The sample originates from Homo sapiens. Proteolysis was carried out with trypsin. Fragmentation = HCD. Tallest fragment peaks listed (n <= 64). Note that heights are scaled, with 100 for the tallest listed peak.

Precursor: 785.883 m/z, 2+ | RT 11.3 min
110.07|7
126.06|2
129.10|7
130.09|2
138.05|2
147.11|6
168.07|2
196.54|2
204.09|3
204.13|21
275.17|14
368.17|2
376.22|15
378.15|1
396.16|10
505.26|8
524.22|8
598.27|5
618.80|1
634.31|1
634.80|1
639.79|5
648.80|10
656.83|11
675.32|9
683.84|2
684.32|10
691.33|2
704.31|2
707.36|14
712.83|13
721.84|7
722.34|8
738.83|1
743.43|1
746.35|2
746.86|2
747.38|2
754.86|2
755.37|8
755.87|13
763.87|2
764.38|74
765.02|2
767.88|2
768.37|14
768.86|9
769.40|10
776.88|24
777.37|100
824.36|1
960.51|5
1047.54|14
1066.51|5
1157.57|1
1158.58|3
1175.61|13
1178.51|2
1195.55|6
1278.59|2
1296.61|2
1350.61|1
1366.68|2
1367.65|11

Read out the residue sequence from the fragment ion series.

Charge 2+ and m/z 785.883 put the neutral mass of the precursor at 1569.751 Da.

y series read C-terminus first; origin at water plus a proton (19.018):
y1 147.11: +128.09 = K
y2 204.13: +57.02 = G
y3 275.17: +71.04 = A
y4 376.22: +101.05 = T
y5 505.26: +129.04 = E
y6 634.31: +129.05 = E
y7 747.38: +113.07 = L/I
y9 960.51: +213.13 = a gap that may be G + R, or N + V (this step gives no order)
y10 1047.54: +87.03 = S
y11 1175.61: +128.07 = Q
Last y ion to whole peptide (MH+): 395.15 = a gap of unknown composition

Take a proton (1.007) as the start and read the b series from the N-terminus:
b? 396.16: +395.15 = a gap of unknown composition
b? 524.22: +128.06 = Q
b? 824.36: +300.14 = a gap that may be H + Y, or N + W (this step gives no order)
b? 1195.55: +371.19 = a gap of unknown composition
b? 1367.65: +172.10 = a gap that may be A + T (this step gives no order)
From the final b ion to the full peptide (MH+, water subtracted): 185.10 = a gap that may be A + N, or G + K, or G + Q (this step gives no order)

So far the sequence reads <395.15>QS<213.13>LEETAGK, with masses in place of the unread parts. Mass does not tell L from I, so L stands for either.

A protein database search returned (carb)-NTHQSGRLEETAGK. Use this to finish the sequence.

- (carb)-NTH: calculated 395.155, observed 395.15
- GR: calculated 213.123, observed 213.13
Peptide mass: 1569.750 Da (calculated).

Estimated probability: 99%
Labelled peaks: {"110.07": "imm H", "129.10": "y1-H2O", "130.09": "y1-NH3", "147.11": "y1", "204.13": "y2", "275.17": "y3", "368.17": "a3", "376.22": "y4", "378.15": "b3-H2O", "396.16": "b3", "505.26": "y5", "524.22": "b4", "598.27": "b10++", "634.31": "y6", "639.79": "b11-H2O++", "648.80": "b11++", "656.83": "y12++", "675.32": "b12-H2O++", "684.32": "b12++", "704.31": "b13-NH3++", "707.36": "y13++", "712.83": "b13++", "747.38": "y7", "776.88": "precursor-H2O++", "777.37": "precursor-NH3++", "824.36": "b7", "960.51": "y9", "1047.54": "y10", "1066.51": "b9", "1158.58": "y11-NH3", "1175.61": "y11", "1178.51": "b10-NH3", "1195.55": "b10", "1278.59": "b11-H2O", "1350.61": "b12-NH3", "1367.65": "b12"}